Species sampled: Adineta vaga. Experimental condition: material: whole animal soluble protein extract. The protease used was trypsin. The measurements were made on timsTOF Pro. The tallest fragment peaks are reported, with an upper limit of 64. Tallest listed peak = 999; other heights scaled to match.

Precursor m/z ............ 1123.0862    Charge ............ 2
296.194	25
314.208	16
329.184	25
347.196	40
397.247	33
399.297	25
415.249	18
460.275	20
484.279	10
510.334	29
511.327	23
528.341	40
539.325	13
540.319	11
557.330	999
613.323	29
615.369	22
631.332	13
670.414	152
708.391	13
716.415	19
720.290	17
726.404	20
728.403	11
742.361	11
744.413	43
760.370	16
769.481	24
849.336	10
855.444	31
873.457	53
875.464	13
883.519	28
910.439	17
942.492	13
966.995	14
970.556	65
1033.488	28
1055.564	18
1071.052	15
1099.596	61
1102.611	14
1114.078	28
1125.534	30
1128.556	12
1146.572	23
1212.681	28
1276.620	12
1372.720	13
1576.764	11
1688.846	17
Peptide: ISLITSEEC(cam)IESNVIPIEAK
Confidence: 0.98
Bond coverage: 14 of 19
Order not fixed by the main ion series: I1-L3, I4-T5, E18-K20
Fragment assignments:
mz,ion
557.330,y5
670.414,y6
970.556,y9
1099.596,y10
873.457,b8
744.413,b7
347.196,y3
528.341,b5
855.444,b8-H2O
510.334,b5-H2O
1114.078,prec-H2O++
1212.681,y11
883.519,y8
1033.488,b9
329.184,y3-H2O
296.194,b3-H2O
769.481,y7
1146.572,b10
615.369,b6
460.275,y4
726.404,b7-H2O
716.415,a7
1688.846,b15
314.208,b3
539.325,y5-H2O
1372.720,y12
1128.556,b10-H2O